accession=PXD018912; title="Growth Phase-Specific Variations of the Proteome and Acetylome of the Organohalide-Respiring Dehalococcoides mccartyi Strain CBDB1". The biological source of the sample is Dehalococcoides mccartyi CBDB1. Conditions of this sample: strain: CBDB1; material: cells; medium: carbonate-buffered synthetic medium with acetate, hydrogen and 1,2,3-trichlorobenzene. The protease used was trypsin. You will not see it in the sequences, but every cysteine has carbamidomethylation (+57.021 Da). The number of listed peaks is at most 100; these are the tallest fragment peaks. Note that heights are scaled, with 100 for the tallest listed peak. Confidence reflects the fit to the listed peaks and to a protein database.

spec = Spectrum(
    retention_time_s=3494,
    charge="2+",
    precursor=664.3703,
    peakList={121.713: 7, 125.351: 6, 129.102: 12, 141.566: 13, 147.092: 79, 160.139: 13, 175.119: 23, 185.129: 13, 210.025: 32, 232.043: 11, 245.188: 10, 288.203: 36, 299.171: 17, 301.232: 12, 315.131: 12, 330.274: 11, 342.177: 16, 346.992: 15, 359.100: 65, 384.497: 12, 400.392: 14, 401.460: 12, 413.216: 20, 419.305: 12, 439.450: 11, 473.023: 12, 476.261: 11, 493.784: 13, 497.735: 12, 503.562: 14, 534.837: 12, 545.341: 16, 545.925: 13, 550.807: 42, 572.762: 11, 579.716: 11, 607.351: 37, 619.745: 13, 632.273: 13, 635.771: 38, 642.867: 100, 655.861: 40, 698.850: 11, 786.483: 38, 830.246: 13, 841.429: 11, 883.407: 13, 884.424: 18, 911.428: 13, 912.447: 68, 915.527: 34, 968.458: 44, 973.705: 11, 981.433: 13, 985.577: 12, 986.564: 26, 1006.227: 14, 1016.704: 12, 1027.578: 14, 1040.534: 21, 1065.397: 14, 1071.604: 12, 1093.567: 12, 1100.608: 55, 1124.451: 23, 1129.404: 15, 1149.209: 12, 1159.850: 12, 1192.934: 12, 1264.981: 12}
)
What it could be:
* [+43.0058]-AINAEQIKELR | highly likely, 85%
* other | less likely, 15%
Calculated mass: 1326.7256 Da | Mass error: +0.4 ppm | Share of listed intensity explained: 30% | Cleavages seen: 8 of 10 | Protein match: Elongation factor Ts (tsf, A0A916NYI1) | Protein positions: 2-12 | Protein's organism: Dehalococcoides mccartyi | Neutral mass: 1326.726 Da
Peak annotations: y9 1100.61 | y9++ 550.81 | precursor-NH3++ 655.86 | y6 786.48 | y10++ 607.35 | y2 288.20 | y7 915.53 | y8 986.56 | y1 175.12 | b9 1040.53 | b4 413.22 | INA internal 299.17 | y4 545.34 | b3 342.18 | y8++ 493.78 | NAE internal 315.13